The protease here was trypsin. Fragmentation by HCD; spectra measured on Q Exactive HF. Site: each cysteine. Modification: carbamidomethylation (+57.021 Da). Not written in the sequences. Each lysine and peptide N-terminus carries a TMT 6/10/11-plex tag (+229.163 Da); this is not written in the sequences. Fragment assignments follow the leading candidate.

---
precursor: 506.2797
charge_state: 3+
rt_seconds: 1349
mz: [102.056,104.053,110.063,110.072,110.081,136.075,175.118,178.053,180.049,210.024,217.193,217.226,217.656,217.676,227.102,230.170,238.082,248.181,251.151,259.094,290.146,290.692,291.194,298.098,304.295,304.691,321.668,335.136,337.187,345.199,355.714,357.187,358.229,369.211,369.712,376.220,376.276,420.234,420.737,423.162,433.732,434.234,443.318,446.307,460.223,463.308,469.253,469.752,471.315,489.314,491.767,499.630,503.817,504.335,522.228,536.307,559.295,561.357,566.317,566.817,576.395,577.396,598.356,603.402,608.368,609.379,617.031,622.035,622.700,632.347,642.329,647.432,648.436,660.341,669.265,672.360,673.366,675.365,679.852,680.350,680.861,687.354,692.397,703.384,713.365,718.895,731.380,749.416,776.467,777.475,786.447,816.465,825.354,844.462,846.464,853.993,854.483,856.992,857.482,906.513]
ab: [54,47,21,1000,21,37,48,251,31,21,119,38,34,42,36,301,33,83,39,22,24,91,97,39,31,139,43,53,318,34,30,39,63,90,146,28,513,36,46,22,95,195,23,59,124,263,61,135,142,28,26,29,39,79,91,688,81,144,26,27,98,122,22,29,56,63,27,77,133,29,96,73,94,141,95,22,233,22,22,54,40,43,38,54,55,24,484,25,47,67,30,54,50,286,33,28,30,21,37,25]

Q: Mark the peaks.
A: 376.276 y1 +K | 536.307 y2 +C | 673.366 y3 +H | 337.187 y3²⁺ | 786.447 y4 +L | 857.482 y5 +A | 345.199 b1 +D | 460.223 b2 +D | 559.295 b3 +V | 660.341 b4 +T | 731.380 b5 +A | 844.462 b6 +L | 420.737 y5-NH3²⁺ | 642.329 b4-H2O | 713.365 b5-H2O | 632.347 a4 | 703.384 a5 | 816.465 a6 | 251.151 int(LH) | 298.098 int(HC) | 110.072 immonium H | 230.170 cleaved tag

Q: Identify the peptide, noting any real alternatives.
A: DDVTALHCK 99%
Likely also present: QIHEEALSK, charge 3, m/z 504.97; its peaks: 463.308 y2 | 471.315 b2 | 576.395 y3 | 608.368 b3 | 647.432 y4 | 776.467 y5